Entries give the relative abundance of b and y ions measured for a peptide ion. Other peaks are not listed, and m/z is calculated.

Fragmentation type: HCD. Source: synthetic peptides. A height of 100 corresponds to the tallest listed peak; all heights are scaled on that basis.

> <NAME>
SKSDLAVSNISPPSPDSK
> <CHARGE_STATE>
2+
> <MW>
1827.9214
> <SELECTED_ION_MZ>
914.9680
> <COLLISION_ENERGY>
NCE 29
m/e, rel. int., label
147.113, 4.0, y1
216.134, 13.0, b2
234.145, 14.0, y2
303.166, 4.0, b3
418.193, 10.0, b4
446.225, 27.0, y4
531.277, 10.0, b5
533.257, 4.0, y5
602.314, 15.0, b6
630.309, 11.0, y6
701.383, 22.0, b7
727.362, 100.0, y7
788.415, 6.0, b8
814.394, 38.0, y8
871.452, 2.0, y17++
902.458, 4.0, b9
927.478, 7.0, y9
1015.542, 12.0, b10
1041.521, 9.0, y10
1102.574, 25.0, b11
1128.553, 44.0, y11
1199.627, 2.0, b12
1227.622, 24.0, y12
1298.659, 24.0, y13
1383.711, 8.0, b14
1411.743, 5.0, y14
1526.770, 3.0, y15
1595.791, 4.0, b16
1613.802, 13.0, y16

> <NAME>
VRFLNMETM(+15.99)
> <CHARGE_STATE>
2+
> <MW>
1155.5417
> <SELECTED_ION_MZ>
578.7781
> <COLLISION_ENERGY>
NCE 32
m/e, rel. int., label
166.053, 95.0, y1
256.177, 10.0, b2
267.101, 74.0, y2
403.245, 4.0, b3
516.329, 21.0, b4
527.184, 3.0, y4
630.372, 37.0, b5
761.413, 39.0, b6
890.455, 100.0, b7
991.503, 25.0, b8

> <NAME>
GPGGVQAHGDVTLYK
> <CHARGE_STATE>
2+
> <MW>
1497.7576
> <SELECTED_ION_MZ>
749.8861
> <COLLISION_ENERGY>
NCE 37
m/e, rel. int., label
147.113, 79.0, y1
155.081, 28.0, b2
212.103, 24.0, b3
269.124, 39.0, b4
310.176, 100.0, y2
368.193, 31.0, b5
423.260, 17.0, y3
438.702, 12.0, b10++
466.745, 4.0, y8++
488.236, 7.0, b11++
496.251, 8.0, b6
524.308, 21.0, y4
538.760, 8.0, b12++
567.289, 8.0, b7
615.828, 6.0, y11++
623.376, 10.0, y5
704.347, 25.0, b8
721.375, 4.0, y14++
738.403, 5.0, y6
761.369, 9.0, b9
795.425, 34.0, y7
876.396, 26.0, b10
932.484, 43.0, y8
975.464, 23.0, b11
1003.521, 27.0, y9
1076.512, 29.0, b12
1131.579, 11.0, y10
1189.596, 22.0, b13
1230.648, 6.0, y11
1344.691, 17.0, y13

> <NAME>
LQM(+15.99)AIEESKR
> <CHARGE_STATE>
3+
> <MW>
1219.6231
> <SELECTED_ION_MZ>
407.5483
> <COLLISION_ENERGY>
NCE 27
m/e, rel. int., label
175.119, 17.0, y1
195.627, 20.2, y3++
242.150, 39.4, b2
260.148, 5.3, y4++
303.214, 6.4, y2
324.669, 11.7, y5++
381.211, 22.3, y6++
389.185, 8.5, b3
390.246, 31.9, y3
416.730, 38.3, y7++
460.222, 18.1, b4
490.247, 100.0, y8++
519.289, 50.0, y4
554.277, 26.6, y9++
573.307, 4.3, b5
648.331, 90.4, y5
702.349, 1.1, b6
761.415, 28.7, y6
832.452, 20.2, y7

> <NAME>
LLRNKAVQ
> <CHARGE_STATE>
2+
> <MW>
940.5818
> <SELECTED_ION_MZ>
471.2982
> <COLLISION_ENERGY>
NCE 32
m/e, rel. int., label
147.076, 100.0, y1
246.145, 26.0, y2
313.211, 4.0, b5++
348.729, 45.0, b6++
383.277, 6.0, b3
398.264, 33.0, b7++
445.277, 2.0, y4
497.319, 3.0, b4
625.414, 29.0, b5
696.452, 56.0, b6
715.421, 7.0, y6
795.520, 60.0, b7
828.505, 6.0, y7

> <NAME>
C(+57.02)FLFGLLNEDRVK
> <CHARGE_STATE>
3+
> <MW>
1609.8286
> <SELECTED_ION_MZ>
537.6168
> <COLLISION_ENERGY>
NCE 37
m/e, rel. int., label
147.113, 10.0, y1
201.645, 2.0, y3++
246.181, 3.0, y2
308.106, 38.0, b2
323.680, 2.0, y5++
380.701, 7.0, y6++
402.282, 25.0, y3
421.190, 26.0, b3
437.243, 14.0, y7++
493.785, 6.0, y8++
517.309, 28.0, y4
522.296, 17.0, y9++
595.830, 19.0, y10++
625.280, 8.0, b5
646.352, 31.0, y5
652.372, 5.0, y11++
725.906, 1.0, y12++
738.364, 4.0, b6
760.395, 100.0, y6
873.479, 54.0, y7
986.563, 7.0, y8
1043.584, 33.0, y9
1190.653, 9.0, y10

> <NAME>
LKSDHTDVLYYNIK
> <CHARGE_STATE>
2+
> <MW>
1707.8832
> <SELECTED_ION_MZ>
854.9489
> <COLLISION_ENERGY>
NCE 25
m/e, rel. int., label
147.113, 17.2, y1
242.186, 18.3, b2
260.197, 19.4, y2
329.218, 6.5, b3
374.240, 23.7, y3
444.245, 30.1, b4
537.303, 31.2, y4
581.304, 25.8, b5
586.801, 11.8, b10++
633.330, 18.3, y10++
668.333, 20.4, b11++
682.352, 17.2, b6
690.843, 9.7, y11++
700.366, 30.1, y5
725.354, 92.5, b12++
734.359, 100.0, y12++
781.896, 49.5, b13++
797.379, 22.6, b7
798.407, 30.1, y13++
813.451, 21.5, y6
896.447, 25.8, b8
912.519, 23.7, y7
1009.531, 31.2, b9
1027.546, 20.4, y8
1128.594, 34.4, y9
1172.595, 35.5, b10
1265.652, 29.0, y10
1335.658, 20.4, b11
1380.679, 10.8, y11
1449.701, 26.9, b12
1467.711, 30.1, y12
1562.785, 17.2, b13

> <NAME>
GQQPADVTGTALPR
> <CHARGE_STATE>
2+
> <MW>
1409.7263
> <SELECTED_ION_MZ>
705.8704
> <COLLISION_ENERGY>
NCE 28
m/e, rel. int., label
186.087, 25.0, b2
272.172, 13.0, y2
314.146, 23.0, b3
385.256, 4.0, y3
456.293, 3.0, y4
482.236, 1.0, b5
549.301, 20.0, y11++
557.341, 2.0, y5
613.330, 7.0, y12++
614.362, 12.0, y6
696.331, 4.0, b7
715.410, 23.0, y7
814.478, 11.0, y8
929.505, 10.0, y9
1000.542, 7.0, y10
1097.595, 100.0, y11
1225.654, 5.0, y12

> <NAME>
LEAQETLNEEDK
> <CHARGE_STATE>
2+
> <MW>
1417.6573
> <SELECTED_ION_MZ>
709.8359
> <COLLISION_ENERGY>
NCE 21
m/e, rel. int., label
147.113, 5.0, y1
243.134, 100.0, b2
262.140, 13.0, y2
314.171, 30.0, b3
391.182, 9.0, y3
442.230, 23.0, b4
520.225, 12.0, y4
553.254, 13.0, y9++
571.272, 27.0, b5
588.773, 58.0, y10++
634.268, 34.0, y5
653.294, 11.0, y11++
672.320, 10.0, b6
747.352, 24.0, y6
785.404, 9.0, b7
848.400, 53.0, y7
899.447, 4.0, b8
977.442, 58.0, y8
1028.490, 4.0, b9
1105.501, 26.0, y9
1157.532, 4.0, b10
1176.538, 76.0, y10
1272.559, 3.0, b11
1305.580, 5.0, y11

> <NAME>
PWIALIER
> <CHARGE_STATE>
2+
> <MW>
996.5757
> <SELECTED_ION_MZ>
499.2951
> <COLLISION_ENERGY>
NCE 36
m/e, rel. int., label
175.119, 22.0, y1
284.139, 56.0, b2
304.162, 3.0, y2
397.223, 5.0, b3
417.246, 6.0, y3
468.261, 2.0, b4
530.330, 15.0, y4
601.367, 65.0, y5
714.451, 100.0, y6
900.530, 48.0, y7

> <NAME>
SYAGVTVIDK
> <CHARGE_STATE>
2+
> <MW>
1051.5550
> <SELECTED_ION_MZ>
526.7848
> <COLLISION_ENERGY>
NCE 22
m/e, rel. int., label
251.103, 49.0, b2
262.140, 3.0, y2
322.140, 16.0, b3
375.224, 3.0, y3
379.161, 3.0, b4
401.737, 3.0, y8++
474.292, 2.0, y4
478.230, 4.0, b5
483.269, 5.0, y9++
575.340, 16.0, y5
674.408, 5.0, y6
731.430, 39.0, y7
802.467, 100.0, y8

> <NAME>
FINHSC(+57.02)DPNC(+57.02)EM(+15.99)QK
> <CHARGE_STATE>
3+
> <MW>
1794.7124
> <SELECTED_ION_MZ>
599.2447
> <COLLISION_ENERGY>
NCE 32
m/e, rel. int., label
147.113, 13.0, y1
261.160, 14.0, b2
275.171, 8.0, y2
300.150, 1.0, b5++
356.144, 7.0, y5++
375.203, 4.0, b3
380.166, 1.0, b6++
413.165, 2.0, y6++
422.207, 24.0, y3
437.679, 29.0, b7++
461.691, 53.0, y7++
486.206, 5.0, b8++
512.262, 12.0, b4
519.205, 2.0, y8++
543.227, 5.0, b9++
551.249, 22.0, y4
599.294, 19.0, b5
623.242, 4.0, b10++
687.764, 2.0, b11++
711.280, 58.0, y5
759.324, 11.0, b6
768.287, 6.0, y12++
824.829, 2.0, y13++
825.323, 34.0, y6
874.351, 100.0, b7
922.376, 29.0, y7
971.404, 3.0, b8
1037.403, 2.0, y8
1085.447, 9.0, b9
1197.433, 2.0, y9
1284.465, 3.0, y10

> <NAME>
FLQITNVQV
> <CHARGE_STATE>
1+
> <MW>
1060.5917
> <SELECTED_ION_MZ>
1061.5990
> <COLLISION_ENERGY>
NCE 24
m/e, rel. int., label
246.145, 4.0, y2
345.213, 2.0, y3
389.218, 11.0, b3
459.256, 3.0, y4
502.302, 7.0, b4
560.304, 11.0, y5
603.350, 11.0, b5
673.388, 5.0, y6
717.393, 13.0, b6
801.446, 6.0, y7
816.461, 100.0, b7
944.520, 24.0, b8